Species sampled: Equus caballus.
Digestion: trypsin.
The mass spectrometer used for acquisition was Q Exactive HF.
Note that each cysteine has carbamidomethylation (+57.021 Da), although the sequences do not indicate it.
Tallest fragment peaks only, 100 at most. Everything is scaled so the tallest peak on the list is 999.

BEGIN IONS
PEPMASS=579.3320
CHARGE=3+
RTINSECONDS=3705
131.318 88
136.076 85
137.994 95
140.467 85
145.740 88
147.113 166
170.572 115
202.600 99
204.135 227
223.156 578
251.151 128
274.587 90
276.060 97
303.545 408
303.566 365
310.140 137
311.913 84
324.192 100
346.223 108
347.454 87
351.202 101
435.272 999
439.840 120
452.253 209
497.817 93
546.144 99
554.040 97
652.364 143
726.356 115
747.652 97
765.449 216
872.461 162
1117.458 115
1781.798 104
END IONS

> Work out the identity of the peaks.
{"y1 +K": 147.113, "y2 +G": 204.135, "y3 +F": 351.202, "y4 +T": 452.253, "y6 +SL": 652.364, "y7 +I": 765.449, "b2 +HI": 251.151, "b4 +IA": 435.272, "b8": 872.461, "b3-H2O": 346.223, "a2": 223.156, "internal PPD": 310.140}

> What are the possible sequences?
HIIAPPDQVISLTFGK
Probability: 99%
Other contenders: n/a

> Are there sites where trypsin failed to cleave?
The peptide contains none.